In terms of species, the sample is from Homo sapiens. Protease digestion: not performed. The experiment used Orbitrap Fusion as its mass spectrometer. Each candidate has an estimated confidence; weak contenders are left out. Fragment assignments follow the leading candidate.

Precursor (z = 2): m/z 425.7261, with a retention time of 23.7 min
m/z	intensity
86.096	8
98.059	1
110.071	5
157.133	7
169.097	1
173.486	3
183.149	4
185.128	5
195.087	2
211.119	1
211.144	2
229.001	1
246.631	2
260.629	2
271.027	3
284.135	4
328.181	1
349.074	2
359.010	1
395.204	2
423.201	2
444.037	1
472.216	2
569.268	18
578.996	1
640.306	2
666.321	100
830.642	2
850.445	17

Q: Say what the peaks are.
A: {"y3 +HGA": 284.135, "y5 +ST": 472.216, "y6 +P": 569.268, "y7 +P": 666.321, "b2 +AL": 185.128, "a2": 157.133, "prec": 850.445, "int(LP-CO)": 183.149, "int(HG)": 195.087, "int(LP)": 211.144, "int(PSTH)": 423.201, "imm L/I": 86.096, "imm H": 110.071}

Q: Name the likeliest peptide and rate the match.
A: ALPPSTHGA - 98%